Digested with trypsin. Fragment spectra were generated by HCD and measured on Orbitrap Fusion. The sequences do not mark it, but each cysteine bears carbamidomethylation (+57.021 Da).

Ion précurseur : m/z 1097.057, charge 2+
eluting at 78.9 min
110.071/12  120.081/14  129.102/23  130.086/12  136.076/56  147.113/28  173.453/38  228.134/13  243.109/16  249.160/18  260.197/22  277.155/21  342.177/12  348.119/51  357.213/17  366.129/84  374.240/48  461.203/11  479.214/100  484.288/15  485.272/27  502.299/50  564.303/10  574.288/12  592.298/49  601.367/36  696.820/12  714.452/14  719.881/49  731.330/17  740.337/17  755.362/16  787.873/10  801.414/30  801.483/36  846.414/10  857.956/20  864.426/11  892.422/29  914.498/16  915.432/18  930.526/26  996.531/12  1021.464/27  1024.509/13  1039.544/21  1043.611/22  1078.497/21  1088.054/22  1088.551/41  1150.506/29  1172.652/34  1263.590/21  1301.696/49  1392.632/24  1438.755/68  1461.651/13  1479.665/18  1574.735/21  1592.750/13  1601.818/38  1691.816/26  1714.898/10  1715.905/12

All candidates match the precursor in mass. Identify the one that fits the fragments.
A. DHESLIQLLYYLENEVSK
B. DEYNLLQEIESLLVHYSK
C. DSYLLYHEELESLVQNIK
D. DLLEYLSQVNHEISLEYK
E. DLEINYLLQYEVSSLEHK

The peptide is DSYLLYHEELESLVQNIK (C). The b and y ion matches total 2 for A, 2 for B, 34 for C, 2 for D and 2 for E.

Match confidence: 99%
Fragment assignments:
110.071 → H immonium
129.102 → y1-H2O
130.086 → y1-NH3
136.076 → Y immonium
147.113 → y1
228.134 → int. VQ
243.109 → int. QN
249.160 → int. YL-CO
260.197 → y2
277.155 → int. YL
342.177 → int. VQN
348.119 → b3-H2O
357.213 → y3-NH3
366.129 → b3
374.240 → y3
461.203 → b4-H2O
479.214 → b4
484.288 → y4-H2O
485.272 → y4-NH3
502.299 → y4
564.303 → a5
574.288 → b5-H2O
592.298 → b5
601.367 → y5
696.820 → b11(2+)
714.452 → y6
719.881 → y12(2+)
731.330 → b12-H2O(2+)
740.337 → b12(2+)
755.362 → b6
787.873 → b13-H2O(2+)
801.414 → y13(2+)
801.483 → y7
846.414 → b14(2+)
857.956 → y14(2+)
864.426 → a7
892.422 → b7
914.498 → y15(2+)
930.526 → y8
1021.464 → b8
1039.544 → y17(2+)
1043.611 → y9
1088.054 → precursor-H2O(2+)
1088.551 → precursor-NH3(2+)
1150.506 → b9
1172.652 → y10
1263.590 → b10
1301.696 → y11
1392.632 → b11
1438.755 → y12
1461.651 → b12-H2O
1479.665 → b12
1574.735 → b13-H2O
1592.750 → b13
1601.818 → y13
1691.816 → b14
1714.898 → y14
1715.905 → y14 13C